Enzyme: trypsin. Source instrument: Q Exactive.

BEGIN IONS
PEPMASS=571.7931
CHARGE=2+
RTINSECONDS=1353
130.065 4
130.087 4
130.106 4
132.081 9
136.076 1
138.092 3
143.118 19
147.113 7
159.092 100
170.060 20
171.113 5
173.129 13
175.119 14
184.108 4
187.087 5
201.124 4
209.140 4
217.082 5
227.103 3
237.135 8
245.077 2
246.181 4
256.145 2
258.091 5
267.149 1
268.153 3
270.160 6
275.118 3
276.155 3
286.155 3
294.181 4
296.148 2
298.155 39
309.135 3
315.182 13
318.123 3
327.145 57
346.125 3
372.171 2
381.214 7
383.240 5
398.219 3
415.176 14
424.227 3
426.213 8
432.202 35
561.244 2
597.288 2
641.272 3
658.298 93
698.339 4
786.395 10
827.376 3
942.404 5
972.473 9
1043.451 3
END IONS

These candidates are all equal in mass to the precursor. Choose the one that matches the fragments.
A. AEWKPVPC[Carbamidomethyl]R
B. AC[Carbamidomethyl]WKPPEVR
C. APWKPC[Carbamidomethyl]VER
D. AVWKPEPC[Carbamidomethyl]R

(D)

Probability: 99%
Assigned peaks:
a2	143.118
immonium W	159.092
b2	171.113
y1	175.119
internal-PE	227.103
internal-PC[Carbamidomethyl]	258.091
internal-VW	286.155
internal-WK	315.182
y2-17	318.123
y3-17	415.176
y3	432.202
y4	561.244
y5-17	641.272
y5	658.298
y6	786.395
y7	972.473